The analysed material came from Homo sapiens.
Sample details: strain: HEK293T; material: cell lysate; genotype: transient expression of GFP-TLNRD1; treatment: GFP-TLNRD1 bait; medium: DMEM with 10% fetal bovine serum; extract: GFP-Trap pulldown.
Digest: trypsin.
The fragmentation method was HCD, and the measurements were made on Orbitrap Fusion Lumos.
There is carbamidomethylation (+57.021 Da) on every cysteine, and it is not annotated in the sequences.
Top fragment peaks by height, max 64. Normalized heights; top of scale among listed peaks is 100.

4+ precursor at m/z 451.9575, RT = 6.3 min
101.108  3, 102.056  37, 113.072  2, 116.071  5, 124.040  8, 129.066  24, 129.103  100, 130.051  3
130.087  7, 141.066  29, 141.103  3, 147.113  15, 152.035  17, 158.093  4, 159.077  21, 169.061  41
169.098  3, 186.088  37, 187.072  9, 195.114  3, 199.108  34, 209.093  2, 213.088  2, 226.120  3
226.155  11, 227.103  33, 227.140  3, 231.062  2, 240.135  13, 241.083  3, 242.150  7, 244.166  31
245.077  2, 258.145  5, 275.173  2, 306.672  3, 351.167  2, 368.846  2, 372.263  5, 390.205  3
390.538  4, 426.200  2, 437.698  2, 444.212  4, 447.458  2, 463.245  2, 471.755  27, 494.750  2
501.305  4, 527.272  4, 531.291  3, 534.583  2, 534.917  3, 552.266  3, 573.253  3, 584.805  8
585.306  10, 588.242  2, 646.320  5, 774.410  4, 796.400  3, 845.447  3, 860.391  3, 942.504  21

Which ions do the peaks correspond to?
  147.113 y1 +K
  244.166 y2 +P
  372.263 y3 +K
  501.305 y4 +E
  494.750 y8^2+
  552.266 y9^2+ +D
  187.072 b2 +GE
  444.212 b4 +KE
  573.253 b5 +E
  588.242 b10^2+
  129.103 y1-18
  130.087 y1-17
  226.155 y2-18
  227.140 y2-17
  242.150 y4-18^2+
  306.672 y5-18^2+
  169.061 b2-18
  426.200 b4-18
  159.077 a2
  447.458 precursor-18^4+
  101.108 imm(K)
  102.056 imm(E)

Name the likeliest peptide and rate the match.
#1 GEKEEEDKDDEEKPK: near certain, 99%

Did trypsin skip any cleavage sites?
The peptide has 2, after K3 and K8.

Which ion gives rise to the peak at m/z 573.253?
The peak at m/z 573.253 is assigned to b5, which represents the first 5 residues (GEKEE), charge 1+.